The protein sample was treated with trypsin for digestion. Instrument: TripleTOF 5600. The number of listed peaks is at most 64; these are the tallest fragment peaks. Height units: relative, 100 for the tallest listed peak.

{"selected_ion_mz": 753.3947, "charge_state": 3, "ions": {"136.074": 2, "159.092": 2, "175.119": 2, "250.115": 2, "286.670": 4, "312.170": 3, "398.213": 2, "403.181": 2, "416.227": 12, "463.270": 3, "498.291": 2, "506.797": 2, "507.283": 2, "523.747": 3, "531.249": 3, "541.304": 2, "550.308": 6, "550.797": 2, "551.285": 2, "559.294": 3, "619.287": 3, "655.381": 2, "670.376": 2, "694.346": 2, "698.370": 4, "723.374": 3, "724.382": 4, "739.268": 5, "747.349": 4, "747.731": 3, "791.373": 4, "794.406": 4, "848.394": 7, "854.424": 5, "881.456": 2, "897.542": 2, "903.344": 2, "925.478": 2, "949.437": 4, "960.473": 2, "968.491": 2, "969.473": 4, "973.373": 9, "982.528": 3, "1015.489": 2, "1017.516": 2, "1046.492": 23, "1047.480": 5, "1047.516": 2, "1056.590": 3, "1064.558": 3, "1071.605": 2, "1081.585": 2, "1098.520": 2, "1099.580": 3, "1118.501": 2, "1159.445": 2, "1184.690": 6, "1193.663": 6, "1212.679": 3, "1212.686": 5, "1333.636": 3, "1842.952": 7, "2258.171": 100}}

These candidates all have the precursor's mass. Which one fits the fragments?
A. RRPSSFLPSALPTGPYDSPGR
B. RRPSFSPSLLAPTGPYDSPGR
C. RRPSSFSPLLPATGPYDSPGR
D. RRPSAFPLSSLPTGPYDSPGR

D, peptide RRPSAFPLSSLPTGPYDSPGR.

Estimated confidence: 0.99
Fragment ions: 175.12: y1, 416.23: y4, 531.25: y5, 791.37: y7, 848.39: y8, 949.44: y9, 1046.49: y10, 523.75: y10++, 1333.64: y13, 881.46: y17++, 463.27: b8++, 506.80: b9++, 1099.58: b10, 550.31: b10++, 1212.69: b11, 655.38: b12++, 1842.95: b17, 312.17: y3-NH3, 398.21: y4-H2O, 698.37: b6-NH3, 1081.59: b10-H2O, 541.30: b10-H2O++, 1071.61: a10, 1184.69: a11, 747.73: p-NH3+++, 2258.17: p, 498.29: int(PLSSL), 136.07: imm(Y)